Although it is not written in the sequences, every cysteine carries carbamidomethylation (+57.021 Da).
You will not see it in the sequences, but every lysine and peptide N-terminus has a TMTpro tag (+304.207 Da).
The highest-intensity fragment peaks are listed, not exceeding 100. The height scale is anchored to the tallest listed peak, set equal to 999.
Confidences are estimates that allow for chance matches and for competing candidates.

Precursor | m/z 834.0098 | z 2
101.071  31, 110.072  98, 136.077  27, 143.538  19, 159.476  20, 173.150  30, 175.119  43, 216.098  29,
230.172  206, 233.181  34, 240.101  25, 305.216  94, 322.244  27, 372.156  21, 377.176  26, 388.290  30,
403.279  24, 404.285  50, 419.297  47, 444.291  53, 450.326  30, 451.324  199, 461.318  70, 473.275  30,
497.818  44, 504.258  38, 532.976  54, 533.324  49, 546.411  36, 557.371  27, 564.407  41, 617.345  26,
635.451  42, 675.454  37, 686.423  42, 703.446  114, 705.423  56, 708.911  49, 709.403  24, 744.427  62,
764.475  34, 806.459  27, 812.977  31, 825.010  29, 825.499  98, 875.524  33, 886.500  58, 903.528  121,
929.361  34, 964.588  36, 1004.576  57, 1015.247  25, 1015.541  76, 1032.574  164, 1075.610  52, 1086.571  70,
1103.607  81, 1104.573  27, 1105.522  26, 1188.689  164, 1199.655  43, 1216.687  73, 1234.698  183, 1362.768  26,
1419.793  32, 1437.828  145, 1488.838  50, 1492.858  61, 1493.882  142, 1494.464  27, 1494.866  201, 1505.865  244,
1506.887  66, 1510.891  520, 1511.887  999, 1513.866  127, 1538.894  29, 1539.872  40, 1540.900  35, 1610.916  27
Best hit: RIEAEEAIK (99%)
Mods: only the fixed ones | Elemental formula: C61[13C]14H129N15[15N]4O22 | Monoisotopic mass: 1665.9911 Da | Precursor error: +8.4 ppm | Explained intensity: 29% | Backbone bonds with an ion: 6 of 8 | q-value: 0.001 | Observed mass: 1666.005 Da
Fragment annotation: intact tag = 305.216, y1 = 451.324, b1 = 461.318, a2 = 546.411, b2-NH3 = 557.371, y2 = 564.407, y3 = 635.451, a3 = 675.454, b3-NH3 = 686.423, b3 = 703.446, precursor-H2O^2 = 825.010, precursor-NH3^2 = 825.499, y5-H2O = 875.524, b5-NH3 = 886.500, b5 = 903.528, a6 = 1004.576, b6-NH3 = 1015.541, b6 = 1032.574, y7-H2O = 1075.610, b7-NH3 = 1086.571, b7 = 1103.607, y8-H2O = 1188.689, b8-NH3 = 1199.655, b8 = 1216.687

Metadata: The sample was obtained from Mus musculus. Conditions of this sample: material: medial prefrontal cortex. Digestion protease: trypsin. Tandem mass spectra were obtained on Orbitrap Fusion Lumos.